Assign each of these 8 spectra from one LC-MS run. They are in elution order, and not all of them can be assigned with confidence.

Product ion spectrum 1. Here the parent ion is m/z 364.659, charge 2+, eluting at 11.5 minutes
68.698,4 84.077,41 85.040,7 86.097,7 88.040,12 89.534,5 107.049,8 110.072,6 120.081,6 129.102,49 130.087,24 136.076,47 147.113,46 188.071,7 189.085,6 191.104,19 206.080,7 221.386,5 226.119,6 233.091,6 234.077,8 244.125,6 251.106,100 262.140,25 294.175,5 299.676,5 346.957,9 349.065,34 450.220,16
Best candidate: not identified

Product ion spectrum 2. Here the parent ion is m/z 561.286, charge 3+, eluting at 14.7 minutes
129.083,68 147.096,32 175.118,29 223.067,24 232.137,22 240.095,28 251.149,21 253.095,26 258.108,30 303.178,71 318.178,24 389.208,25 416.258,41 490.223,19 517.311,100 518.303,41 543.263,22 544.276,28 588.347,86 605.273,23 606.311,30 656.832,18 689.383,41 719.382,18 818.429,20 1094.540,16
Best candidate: no peptide assigned

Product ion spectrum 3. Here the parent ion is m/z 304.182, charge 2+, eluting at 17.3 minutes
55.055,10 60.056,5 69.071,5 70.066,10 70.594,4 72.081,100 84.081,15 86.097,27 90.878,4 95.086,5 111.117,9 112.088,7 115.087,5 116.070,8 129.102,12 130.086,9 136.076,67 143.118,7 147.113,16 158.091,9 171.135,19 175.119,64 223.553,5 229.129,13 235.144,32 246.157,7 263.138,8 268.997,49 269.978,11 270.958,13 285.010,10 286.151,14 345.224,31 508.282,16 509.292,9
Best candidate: no reliable match

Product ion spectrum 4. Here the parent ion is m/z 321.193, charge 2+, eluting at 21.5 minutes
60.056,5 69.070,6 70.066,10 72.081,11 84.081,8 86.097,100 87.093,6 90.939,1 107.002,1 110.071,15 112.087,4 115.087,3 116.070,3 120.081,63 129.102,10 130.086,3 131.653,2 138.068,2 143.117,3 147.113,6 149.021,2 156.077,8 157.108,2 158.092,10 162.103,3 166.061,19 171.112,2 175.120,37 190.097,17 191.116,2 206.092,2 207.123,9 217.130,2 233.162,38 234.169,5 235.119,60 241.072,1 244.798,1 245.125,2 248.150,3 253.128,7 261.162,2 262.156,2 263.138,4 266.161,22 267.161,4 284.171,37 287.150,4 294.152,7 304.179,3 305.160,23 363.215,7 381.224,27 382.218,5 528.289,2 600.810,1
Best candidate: unidentified

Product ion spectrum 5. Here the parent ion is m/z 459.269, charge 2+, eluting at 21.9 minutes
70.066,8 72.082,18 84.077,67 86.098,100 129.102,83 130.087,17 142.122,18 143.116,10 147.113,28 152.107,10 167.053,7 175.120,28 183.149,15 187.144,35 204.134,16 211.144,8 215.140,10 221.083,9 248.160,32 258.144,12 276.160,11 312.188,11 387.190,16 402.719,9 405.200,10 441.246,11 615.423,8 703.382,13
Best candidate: KATVIEEK (65%); LTGIKEEK (10%)
Assignments under the best match:
72.08,imm V
86.10,imm L/I
129.10,y1-H2O
130.09,y1-NH3
147.11,y1
258.14,y2-H2O
276.16,y2
387.19,y3-H2O
405.20,y3

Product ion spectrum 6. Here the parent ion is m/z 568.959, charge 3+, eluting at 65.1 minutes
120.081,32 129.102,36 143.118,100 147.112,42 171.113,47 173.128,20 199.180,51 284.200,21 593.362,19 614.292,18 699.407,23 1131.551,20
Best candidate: AVIINSDM(ox)DHFSVLK (85%)
PTMs: oxidation on M8 | Taxon: Streptococcus pneumoniae
Assignments:
120.08,imm F
129.10,y1-H2O
143.12,a2
147.11,y1
171.11,b2
284.20,b3
593.36,y5

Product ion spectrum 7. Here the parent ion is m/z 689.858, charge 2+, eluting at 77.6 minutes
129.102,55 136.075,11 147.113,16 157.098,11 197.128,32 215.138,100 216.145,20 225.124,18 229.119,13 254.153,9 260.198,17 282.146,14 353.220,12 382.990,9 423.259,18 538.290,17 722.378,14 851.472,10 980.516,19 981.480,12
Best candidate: not identified

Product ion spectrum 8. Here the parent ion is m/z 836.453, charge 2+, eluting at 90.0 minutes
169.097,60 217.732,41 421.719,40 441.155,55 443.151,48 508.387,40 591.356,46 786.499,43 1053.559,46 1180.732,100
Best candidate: SDMSAPAILNVIELAK (55%)
Assignments:
1180.73,y11

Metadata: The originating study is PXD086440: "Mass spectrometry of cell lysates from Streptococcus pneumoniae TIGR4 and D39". The study covers Streptococcus pneumoniae TIGR4 and Streptococcus pneumoniae D39. Digest: trypsin. Mass spectrometer: Q Exactive HF.